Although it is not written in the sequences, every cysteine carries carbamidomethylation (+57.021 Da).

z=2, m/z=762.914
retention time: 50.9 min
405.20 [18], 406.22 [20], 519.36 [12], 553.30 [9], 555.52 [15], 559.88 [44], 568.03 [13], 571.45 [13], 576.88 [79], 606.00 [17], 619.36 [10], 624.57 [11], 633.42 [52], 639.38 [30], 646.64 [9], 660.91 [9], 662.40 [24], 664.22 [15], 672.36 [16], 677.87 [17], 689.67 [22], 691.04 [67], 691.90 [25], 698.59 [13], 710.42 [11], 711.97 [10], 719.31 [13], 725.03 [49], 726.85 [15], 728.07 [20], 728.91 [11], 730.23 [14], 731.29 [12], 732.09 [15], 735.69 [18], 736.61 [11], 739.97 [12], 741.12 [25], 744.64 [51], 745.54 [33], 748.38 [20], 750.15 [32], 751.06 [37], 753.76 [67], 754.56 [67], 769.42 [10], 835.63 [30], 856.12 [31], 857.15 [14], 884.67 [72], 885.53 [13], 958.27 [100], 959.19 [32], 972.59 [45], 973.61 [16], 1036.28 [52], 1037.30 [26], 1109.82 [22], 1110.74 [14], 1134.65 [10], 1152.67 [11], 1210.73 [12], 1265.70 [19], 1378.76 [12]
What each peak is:
mz,ion
553.30,b(5)
555.52,y(9)^2+
576.88,b(10)^2+
606.00,y(10)^2+
633.42,b(11)^2+
662.40,y(11)^2+ or a(6)
672.36,b(6)-H2O
748.38,y(6)
753.76,precursor-H2O^2+
835.63,y(7)
972.59,y(8)
973.61,y(8) 13C
1109.82,y(9)
1110.74,y(9) 13C
1134.65,b(10)-H2O
1152.67,b(10)
1210.73,y(10)
1265.70,b(11)
1378.76,b(12)
Assignment: NSLTHHSFVEIIK, 99%
Mods: none
Theoretical neutral mass: 1523.8096 Da
Share of listed intensity explained: 30%
Bond coverage: 8 of 12
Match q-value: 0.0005
From protein: DUF4393 domain-containing protein (NWMN_0274, A0A0H3KFS4)
Precursor neutral mass: 1523.813 Da
Order not fixed by the main ion series: N1-L3, F8-E10

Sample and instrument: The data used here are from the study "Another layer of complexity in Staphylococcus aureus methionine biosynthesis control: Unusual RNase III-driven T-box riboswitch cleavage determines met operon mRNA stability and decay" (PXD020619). Material from Staphylococcus aureus subsp. aureus str. Newman was analysed. Conditions of this sample: strain: Newman; material: cells; medium: chemically defined medium without methionine; treatment: methionine addition after methionine deprivation; dose: 10 mM methionine; time: 60 min after methionine addition; method: Orbitrap Elite, label-free. The peptides result from digestion with trypsin. Tandem mass spectra were obtained by CID. Fragment m/z values are accurate only to about 0.5.